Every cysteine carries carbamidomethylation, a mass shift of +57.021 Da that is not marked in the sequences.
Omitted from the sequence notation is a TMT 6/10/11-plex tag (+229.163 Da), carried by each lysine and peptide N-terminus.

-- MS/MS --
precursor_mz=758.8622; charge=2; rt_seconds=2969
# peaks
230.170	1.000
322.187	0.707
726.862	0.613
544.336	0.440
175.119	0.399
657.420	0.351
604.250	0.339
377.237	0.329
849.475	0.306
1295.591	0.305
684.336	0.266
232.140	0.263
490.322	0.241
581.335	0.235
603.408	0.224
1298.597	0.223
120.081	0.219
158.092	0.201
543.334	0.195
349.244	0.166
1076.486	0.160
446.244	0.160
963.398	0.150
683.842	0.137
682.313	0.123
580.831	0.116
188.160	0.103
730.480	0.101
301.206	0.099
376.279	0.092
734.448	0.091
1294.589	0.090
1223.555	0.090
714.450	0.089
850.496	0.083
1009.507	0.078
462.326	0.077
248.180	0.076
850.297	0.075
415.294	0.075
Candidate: FILMDCM(ox)EGR [confident]
Calculated monoisotopic mass: 1515.7087 Da
Backbone bonds with an ion: 8 of 9
From protein: Ragulator complex protein LAMTOR2 (LAMTOR2, Q9Y2Q5)
Residues: 71-80
Order taken from the database: M7-E8
Interpreted peaks: 120.081 imm F, 158.092 y1-NH3, 175.119 y1, 230.170 intact tag, 232.140 y2, 349.244 a1, 377.237 b1, 462.326 a2, 490.322 b2, 603.408 b3, 604.250 y5-CH4SO, 726.862 prec-CH4SO 2+, 734.448 b4, 849.475 b5, 963.398 y8-CH4SO, 1009.507 b6, 1076.486 y9-CH4SO

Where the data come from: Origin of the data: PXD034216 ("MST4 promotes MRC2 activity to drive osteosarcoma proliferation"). This one is from Homo sapiens. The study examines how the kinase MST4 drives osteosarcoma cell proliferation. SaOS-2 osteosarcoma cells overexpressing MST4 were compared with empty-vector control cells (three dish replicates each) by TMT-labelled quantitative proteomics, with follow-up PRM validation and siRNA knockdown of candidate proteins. The protein sample was treated with trypsin for digestion. The fragmentation method was HCD, and the measurements were made on Orbitrap Fusion.